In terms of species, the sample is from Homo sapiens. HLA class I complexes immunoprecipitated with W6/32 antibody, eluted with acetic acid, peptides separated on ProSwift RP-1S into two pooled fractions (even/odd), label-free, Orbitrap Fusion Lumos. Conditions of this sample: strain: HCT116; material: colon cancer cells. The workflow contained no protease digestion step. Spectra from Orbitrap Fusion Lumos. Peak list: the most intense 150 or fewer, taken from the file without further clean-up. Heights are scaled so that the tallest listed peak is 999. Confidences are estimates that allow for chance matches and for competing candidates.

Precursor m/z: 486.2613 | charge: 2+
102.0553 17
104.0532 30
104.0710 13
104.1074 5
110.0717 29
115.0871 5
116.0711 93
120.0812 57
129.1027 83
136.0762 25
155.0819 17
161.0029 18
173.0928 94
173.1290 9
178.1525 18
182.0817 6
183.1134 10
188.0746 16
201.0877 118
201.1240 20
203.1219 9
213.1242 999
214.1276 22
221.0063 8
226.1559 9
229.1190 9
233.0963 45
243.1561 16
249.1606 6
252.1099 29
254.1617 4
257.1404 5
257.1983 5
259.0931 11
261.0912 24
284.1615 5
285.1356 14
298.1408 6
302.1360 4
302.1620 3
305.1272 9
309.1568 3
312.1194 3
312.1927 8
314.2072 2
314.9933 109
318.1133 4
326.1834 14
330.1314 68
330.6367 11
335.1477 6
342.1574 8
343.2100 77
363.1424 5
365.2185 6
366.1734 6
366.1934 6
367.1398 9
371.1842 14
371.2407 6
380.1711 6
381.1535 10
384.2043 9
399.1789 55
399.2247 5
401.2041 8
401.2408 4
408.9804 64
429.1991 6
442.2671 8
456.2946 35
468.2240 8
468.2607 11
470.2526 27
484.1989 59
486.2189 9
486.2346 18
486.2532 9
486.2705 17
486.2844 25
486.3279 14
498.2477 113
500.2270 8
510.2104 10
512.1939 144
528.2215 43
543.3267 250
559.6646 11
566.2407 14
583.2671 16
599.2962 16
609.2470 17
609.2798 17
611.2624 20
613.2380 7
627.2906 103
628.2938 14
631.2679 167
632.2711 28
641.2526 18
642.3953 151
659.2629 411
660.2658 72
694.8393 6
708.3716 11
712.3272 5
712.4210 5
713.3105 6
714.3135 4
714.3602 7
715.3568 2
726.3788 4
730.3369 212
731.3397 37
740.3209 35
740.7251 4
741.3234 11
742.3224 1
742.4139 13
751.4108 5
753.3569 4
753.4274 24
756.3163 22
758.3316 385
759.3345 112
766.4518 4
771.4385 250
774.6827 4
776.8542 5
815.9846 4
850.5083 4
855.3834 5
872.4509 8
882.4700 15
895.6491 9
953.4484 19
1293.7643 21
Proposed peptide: AEEVSLPRA
How sure: 0.99
PTMs: none; Formula: C41H70N12O15; Calculated mass: 970.5084 Da; Precursor mass error: -0.3 ppm; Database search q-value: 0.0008; Protein: Insulin receptor substrate 1 (IRS1, P35568); Location: 1021-1029; Taxon: Homo sapiens; Observed mass: 970.508 Da
Fragment annotation:
102.0553  Imm-E
173.0928  a2
201.0877  b2
302.1360  a3
312.1194  b3-H2O
326.1834  y3-NH3
330.1314  b3
343.2100  y3
401.2041  a4
429.1991  b4
456.2946  y4
543.3267  y5
642.3953  y6
753.4274  y7-H2O
771.4385  y7
882.4700  b8